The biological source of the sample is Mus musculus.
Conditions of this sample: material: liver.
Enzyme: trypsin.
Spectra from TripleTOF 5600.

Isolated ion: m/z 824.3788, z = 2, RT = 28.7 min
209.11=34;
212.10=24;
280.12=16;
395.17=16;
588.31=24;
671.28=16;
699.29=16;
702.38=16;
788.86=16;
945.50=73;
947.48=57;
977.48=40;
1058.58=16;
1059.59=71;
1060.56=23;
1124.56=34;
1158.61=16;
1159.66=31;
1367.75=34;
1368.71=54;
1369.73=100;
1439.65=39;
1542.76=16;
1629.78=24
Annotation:
* 977.48 = y9+
* 1124.56 = y10+ +F
* 1439.65 = y13+ +ADE
* 788.86 = y14++ +H
* 395.17 = b4+
* 671.28 = b6+ +EF
Best candidate: AHADEFPLTTDSSEK
Conf.: very likely
Close rivals: none found
Chemical formula: C70H106N18O28 | Mass error: +0.4 ppm | Explained intensity: 20% | Bonds covered: 5 of 14 | Protein: Metalloreductase STEAP4 (Steap4, Q923B6) | Position in protein: 4-18 | Protein's organism: Mus musculus | Stretches of unproven order: A3-D4, P7-K15